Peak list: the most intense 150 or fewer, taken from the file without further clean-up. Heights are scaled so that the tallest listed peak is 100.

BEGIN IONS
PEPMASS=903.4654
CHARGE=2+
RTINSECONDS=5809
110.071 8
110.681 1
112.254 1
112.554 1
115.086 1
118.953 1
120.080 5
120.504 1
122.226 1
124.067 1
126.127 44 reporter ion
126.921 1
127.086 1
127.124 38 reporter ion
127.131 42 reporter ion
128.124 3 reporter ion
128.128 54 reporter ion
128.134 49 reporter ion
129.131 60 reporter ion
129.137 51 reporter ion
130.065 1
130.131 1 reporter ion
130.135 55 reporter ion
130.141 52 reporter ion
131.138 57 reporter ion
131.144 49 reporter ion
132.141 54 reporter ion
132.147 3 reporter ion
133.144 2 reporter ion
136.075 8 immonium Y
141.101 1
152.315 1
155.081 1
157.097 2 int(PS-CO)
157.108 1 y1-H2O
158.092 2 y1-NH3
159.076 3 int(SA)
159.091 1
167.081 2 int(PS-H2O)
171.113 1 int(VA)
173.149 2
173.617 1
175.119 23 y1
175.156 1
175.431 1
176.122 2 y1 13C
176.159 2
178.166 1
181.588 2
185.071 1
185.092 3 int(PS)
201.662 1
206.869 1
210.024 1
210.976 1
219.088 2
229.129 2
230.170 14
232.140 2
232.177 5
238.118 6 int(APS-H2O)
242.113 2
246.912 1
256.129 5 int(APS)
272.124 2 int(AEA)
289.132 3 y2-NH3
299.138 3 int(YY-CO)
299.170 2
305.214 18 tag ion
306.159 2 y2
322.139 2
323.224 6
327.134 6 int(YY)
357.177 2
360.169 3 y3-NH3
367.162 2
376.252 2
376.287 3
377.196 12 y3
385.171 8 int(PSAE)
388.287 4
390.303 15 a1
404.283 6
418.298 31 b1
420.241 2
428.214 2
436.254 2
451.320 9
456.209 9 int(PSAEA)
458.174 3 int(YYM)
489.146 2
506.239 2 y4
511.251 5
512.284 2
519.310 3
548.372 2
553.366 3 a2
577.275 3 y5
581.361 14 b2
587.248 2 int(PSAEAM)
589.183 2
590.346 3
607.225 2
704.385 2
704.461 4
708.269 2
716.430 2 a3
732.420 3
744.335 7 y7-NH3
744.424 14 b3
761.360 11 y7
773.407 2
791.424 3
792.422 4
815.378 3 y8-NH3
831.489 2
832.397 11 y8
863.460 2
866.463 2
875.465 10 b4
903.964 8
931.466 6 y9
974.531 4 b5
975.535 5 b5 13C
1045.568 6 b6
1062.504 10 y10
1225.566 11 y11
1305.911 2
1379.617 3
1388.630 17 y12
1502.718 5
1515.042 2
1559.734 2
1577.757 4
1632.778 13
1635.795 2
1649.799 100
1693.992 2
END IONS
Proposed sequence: [TMTpro]-LYYMVAPSAEAMR
Certainty: 0.99
Mods: a TMTpro tag on the N-terminus; Monoisotopic mass: 1804.9177 Da; Precursor error: -0.8 ppm; Matched intensity: 75%; Protein's organism: Mus musculus; Observed mass: 1804.916 Da

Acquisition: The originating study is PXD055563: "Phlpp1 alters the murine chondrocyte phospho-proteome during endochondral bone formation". The sample was sourced from Mus musculus. Proteins were proteolysed with trypsin. Spectrometer: Orbitrap Fusion Lumos.